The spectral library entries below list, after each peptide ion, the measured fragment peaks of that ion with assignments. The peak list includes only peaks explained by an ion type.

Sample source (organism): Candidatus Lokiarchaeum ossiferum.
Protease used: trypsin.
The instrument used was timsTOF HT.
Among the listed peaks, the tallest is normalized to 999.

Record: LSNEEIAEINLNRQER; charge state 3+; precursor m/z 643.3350
528.255 67 int NRQE
573.253 89 b5
576.628 195 y14(3+)
586.315 173 y9(2+)
621.834 474 y10(2+)
637.333 73 p-18(3+)
637.655 169 p-17(3+)
678.369 793 y11(2+)
733.893 96 y12-18(2+)
742.895 999 y12(2+)
798.414 101 y6-17
807.415 497 y13(2+)
812.915 98 b14(2+)
855.927 95 y14-17(2+)
864.439 394 y14(2+)
864.940 579 y14(2+)+i
899.442 158 y15-17(2+)
907.953 760 y15(2+)
ID confidence: 99%

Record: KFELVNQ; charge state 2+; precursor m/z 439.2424
244.095 41 y2-17
276.167 84 b2
387.199 100 b3-18
405.212 240 b3
473.274 105 y4
490.303 264 a4
500.282 109 b4-18
501.275 45 b4-17
518.294 999 b4
589.368 166 a5
599.351 77 b5-18
617.367 392 b5
731.417 74 b6
ID confidence: 95%

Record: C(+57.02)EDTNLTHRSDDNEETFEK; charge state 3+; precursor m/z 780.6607
620.194 154 b5
665.288 209 b11(2+)
722.794 222 b12(2+)
727.317 243 y18(3+)
753.827 182 y12(2+)
774.658 307 p-18(3+)
774.994 999 p-17(3+)
804.345 387 y13(2+)
917.909 238 y15(2+)
959.375 212 b16(2+)
968.426 199 y16(2+)
1025.941 350 y17(2+)
1032.914 190 b17(2+)
ID confidence: 99%

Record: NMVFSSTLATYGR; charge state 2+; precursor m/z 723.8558
218.095 47 a2
246.092 46 b2
345.156 395 b3
395.196 50 y3
496.249 49 y4
567.283 181 y5
579.260 38 b5
680.375 246 y6
714.845 72 p-18(2+)
781.418 65 y7
868.448 121 y8
937.475 39 y9-18
955.479 716 y9
1102.555 999 y10
1201.622 272 y11
1202.623 279 y11+i
ID confidence: 99%